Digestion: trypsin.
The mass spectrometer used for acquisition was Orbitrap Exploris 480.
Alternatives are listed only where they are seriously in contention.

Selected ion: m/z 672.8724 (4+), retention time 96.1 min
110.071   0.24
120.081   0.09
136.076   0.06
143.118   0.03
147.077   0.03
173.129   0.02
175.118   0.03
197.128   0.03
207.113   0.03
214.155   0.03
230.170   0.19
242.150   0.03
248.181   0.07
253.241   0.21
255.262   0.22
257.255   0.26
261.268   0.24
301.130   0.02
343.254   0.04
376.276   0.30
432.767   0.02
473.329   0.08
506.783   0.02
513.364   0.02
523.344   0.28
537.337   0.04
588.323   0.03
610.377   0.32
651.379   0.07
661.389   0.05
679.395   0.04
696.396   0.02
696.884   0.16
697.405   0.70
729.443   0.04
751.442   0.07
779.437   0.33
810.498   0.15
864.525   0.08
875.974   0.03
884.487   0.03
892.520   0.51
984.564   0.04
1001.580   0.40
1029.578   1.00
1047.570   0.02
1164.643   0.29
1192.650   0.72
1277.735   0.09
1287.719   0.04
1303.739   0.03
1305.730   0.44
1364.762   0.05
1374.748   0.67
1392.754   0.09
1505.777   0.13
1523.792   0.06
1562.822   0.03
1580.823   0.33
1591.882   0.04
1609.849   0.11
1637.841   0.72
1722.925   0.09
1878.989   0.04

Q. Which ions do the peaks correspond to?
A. 110.071 = imm H, 120.081 = imm F, 136.076 = imm Y, 214.155 = internal QL-CO, 230.170 = whole tag, 242.150 = internal QL, 301.130 = internal HY, 343.254 = b1, 376.276 = y1, 506.783 = b7-NH3++, 523.344 = y2, 537.337 = b3, 610.377 = y3, 651.379 = b4, 679.395 = y4-H2O, 696.884 = b10++, 697.405 = y4, 751.442 = a5, 779.437 = b5, 810.498 = y5, 864.525 = a6, 875.974 = b14++, 892.520 = b6, 1001.580 = a7, 1029.578 = b7, 1164.643 = a8, 1192.650 = b8, 1277.735 = a9, 1287.719 = b9-H2O, 1305.730 = b9, 1364.762 = a10, 1374.748 = b10-H2O, 1392.754 = b10, 1505.777 = b11-H2O, 1523.792 = b11, 1562.822 = b12-H2O, 1580.823 = b12, 1609.849 = a13, 1637.841 = b13, 1878.989 = b15

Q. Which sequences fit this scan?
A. [+229.1629]-LGHNQLHYLSMGGLQISSFK[+229.1629]
Match confidence: 0.99

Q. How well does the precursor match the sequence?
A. By calculation the m/z is 672.8729, which means an error of -0.7 ppm.

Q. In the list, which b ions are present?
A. b1, b3, b4, b5, b6, b7, b8, b9, b10, b11, b12, b13, b14 and b15.